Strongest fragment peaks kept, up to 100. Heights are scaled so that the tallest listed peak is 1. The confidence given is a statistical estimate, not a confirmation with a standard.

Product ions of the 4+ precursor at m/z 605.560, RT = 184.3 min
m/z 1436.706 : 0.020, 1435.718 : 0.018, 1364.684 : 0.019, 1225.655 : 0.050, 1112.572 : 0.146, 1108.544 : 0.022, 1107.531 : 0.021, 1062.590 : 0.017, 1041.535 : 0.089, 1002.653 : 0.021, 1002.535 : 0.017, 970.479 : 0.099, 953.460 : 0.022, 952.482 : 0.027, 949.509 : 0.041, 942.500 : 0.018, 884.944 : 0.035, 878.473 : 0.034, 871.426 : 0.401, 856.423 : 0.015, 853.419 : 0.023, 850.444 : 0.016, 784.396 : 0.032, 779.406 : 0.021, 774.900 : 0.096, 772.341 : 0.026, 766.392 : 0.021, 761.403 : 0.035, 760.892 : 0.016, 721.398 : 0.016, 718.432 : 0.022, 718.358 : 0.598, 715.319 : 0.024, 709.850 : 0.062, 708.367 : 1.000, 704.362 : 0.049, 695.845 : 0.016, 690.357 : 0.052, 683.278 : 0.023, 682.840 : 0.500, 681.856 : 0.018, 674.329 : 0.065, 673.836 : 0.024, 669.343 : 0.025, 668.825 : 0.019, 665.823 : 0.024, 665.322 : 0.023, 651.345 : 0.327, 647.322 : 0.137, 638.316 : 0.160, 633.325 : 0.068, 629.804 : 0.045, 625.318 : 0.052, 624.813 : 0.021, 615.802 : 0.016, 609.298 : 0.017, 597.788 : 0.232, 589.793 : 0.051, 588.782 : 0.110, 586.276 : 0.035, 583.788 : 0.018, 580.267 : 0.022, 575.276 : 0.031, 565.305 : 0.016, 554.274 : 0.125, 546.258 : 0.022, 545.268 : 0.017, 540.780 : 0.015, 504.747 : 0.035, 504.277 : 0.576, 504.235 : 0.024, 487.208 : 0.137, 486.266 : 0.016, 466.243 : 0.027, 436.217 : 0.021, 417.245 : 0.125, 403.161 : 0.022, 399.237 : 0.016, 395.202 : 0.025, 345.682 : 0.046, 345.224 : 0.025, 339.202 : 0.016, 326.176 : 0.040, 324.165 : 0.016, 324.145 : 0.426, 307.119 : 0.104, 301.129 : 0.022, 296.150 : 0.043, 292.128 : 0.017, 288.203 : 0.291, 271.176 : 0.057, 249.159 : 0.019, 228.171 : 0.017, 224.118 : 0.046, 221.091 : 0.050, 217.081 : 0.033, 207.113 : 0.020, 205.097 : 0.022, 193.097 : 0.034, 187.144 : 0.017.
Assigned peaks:
288.20	y2
417.25	y3
504.28	y4
651.35	y5
326.18	y5²⁺
708.37	y6
1225.66	y11
324.15	b2
487.21	b3
586.28	b4
715.32	b5
772.34	b6
970.48	b8
1107.53	b9
554.27	b9²⁺
597.79	b10²⁺
647.32	b11²⁺
1364.68	b12
682.84	b12²⁺
1435.72	b13
718.36	b13²⁺
774.90	b14²⁺
884.94	b16²⁺
271.18	y2-NH3
399.24	y3-H2O
486.27	y4-H2O
690.36	y6-H2O
345.68	y6-H2O²⁺
853.42	y7-H2O
766.39	y14-NH3²⁺
545.27	b9-H2O²⁺
588.78	b10-H2O²⁺
638.32	b11-H2O²⁺
673.84	b12-H2O²⁺
296.15	a2
193.10	internal YG-CO
205.10	internal GF
217.08	internal SE
221.09	internal YG
292.13	internal GFS
301.13	internal HY
324.17	internal VHS
395.20	internal HSVA
1108.54	b9 isotope
Call: WHYVEGVVHSVAALYGFSEIR [0.99]
Mods: none; Elemental formula: C114H163N29O30; Protein: Histidine--tRNA ligase (hisS, Q8KFT6); Protein positions: 21-41; Observed mass: 2418.211 Da; Order not fixed by the main ion series: W1-H2, I20-R21

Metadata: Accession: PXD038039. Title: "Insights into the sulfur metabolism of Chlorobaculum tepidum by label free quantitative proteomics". Derived from Chlorobaculum tepidum TLS. Experimental condition: material: whole cell lysate; time: 20 hours post incubation. The protein sample was treated with trypsin for digestion. The fragments were produced by HCD.